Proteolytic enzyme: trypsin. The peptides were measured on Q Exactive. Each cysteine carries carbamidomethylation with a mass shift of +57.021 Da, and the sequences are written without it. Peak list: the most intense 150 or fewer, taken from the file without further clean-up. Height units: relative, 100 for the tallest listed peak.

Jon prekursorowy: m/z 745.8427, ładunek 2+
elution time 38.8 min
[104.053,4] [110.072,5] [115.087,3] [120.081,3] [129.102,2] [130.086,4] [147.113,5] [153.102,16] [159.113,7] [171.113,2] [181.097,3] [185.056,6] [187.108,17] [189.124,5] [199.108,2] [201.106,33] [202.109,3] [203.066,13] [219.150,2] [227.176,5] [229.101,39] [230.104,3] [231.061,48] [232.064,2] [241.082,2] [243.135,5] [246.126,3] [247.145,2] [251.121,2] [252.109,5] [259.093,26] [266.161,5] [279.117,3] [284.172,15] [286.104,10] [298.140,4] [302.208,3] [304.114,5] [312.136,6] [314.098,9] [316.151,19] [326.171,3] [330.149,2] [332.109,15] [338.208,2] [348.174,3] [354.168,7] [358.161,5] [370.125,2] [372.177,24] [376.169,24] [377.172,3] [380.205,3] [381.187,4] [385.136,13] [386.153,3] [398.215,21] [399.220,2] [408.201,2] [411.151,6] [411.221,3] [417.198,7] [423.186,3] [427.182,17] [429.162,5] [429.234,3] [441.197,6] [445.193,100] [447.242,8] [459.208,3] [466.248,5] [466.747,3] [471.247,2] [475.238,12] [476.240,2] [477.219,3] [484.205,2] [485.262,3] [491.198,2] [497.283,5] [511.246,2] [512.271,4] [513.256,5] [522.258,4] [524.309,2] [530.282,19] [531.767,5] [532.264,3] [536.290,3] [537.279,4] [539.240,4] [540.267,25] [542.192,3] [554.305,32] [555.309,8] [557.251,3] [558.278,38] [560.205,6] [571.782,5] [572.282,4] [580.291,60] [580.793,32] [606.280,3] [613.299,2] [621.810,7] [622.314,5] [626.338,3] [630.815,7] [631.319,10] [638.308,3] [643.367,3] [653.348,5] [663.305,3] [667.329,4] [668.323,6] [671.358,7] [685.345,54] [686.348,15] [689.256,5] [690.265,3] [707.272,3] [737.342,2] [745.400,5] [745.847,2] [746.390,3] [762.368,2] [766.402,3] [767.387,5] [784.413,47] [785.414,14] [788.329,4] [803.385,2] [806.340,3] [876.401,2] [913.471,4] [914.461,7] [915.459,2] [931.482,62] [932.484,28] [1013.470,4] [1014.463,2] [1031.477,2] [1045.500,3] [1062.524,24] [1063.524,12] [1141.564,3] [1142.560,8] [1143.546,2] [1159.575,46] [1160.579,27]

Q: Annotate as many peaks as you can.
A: y1 = 147.11 | y2 = 284.17 | y3 = 398.22 | y4 = 497.28 | y5 = 554.31 | y6 = 685.35 | y7 = 784.41 | y8 = 931.48 | y8^2+ = 466.25 | y9 = 1062.52 | y9^2+ = 531.77 | y10 = 1159.58 | y10^2+ = 580.29 | y11^2+ = 630.82 | b2 = 231.06 | b3 = 332.11 | b4 = 429.16 | b5 = 560.21 | b6 = 707.27 | b7 = 806.34 | y1-H2O = 129.10 | y1-NH3 = 130.09 | y2-H2O = 266.16 | y3-H2O = 380.21 | y3-NH3 = 381.19 | y5-NH3 = 537.28 | y6-NH3 = 668.32 | y7-NH3 = 767.39 | y8-NH3 = 914.46 | y9-NH3 = 1045.50 | y10-NH3^2+ = 571.78 | y11-H2O^2+ = 621.81 | b3-H2O = 314.10 | b4-H2O = 411.15 | b5-H2O = 542.19 | b6-H2O = 689.26 | b7-H2O = 788.33 | a2 = 203.07 | a3 = 304.11 | prec^2+ = 745.85 | internal TP-CO = 171.11 | internal TP-H2O = 181.10 | internal TP = 199.11 | internal PM-CO = 201.11 | internal FV-CO = 219.15 | internal PM = 229.10 | internal FV = 247.15 | internal MF-CO = 251.12 | internal NH = 252.11 | internal MF = 279.12 | internal TPM-H2O = 312.14 | internal TPM = 330.15 | internal PMF = 376.17 | internal GVNH = 408.20 | internal PMFV = 475.24 | internal TPMF = 477.22 | internal PMFVM = 606.28 | internal PMFVMG = 663.31 | M immonium = 104.05 | H immonium = 110.07 | F immonium = 120.08 | internal PM-CO isotope = 202.11 | internal PM isotope = 230.10 | b2 isotope = 232.06 | internal PMF isotope = 377.17 | y3 isotope = 399.22 | y8^2+ isotope = 466.75 | internal PMFV isotope = 476.24 | y9^2+ isotope = 532.26 | y5 isotope = 555.31 | y10-NH3^2+ isotope = 572.28 | y10^2+ isotope = 580.79 | y11-H2O^2+ isotope = 622.31 | y11^2+ isotope = 631.32 | y6 isotope = 686.35 | b6-H2O isotope = 690.27 | y7 isotope = 785.41 | y8-NH3 isotope = 915.46 | y8 isotope = 932.48 | y9 isotope = 1063.52 | y10 isotope = 1160.58

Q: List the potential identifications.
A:
1) DDTPMFVMGVNHK (confidence 99%)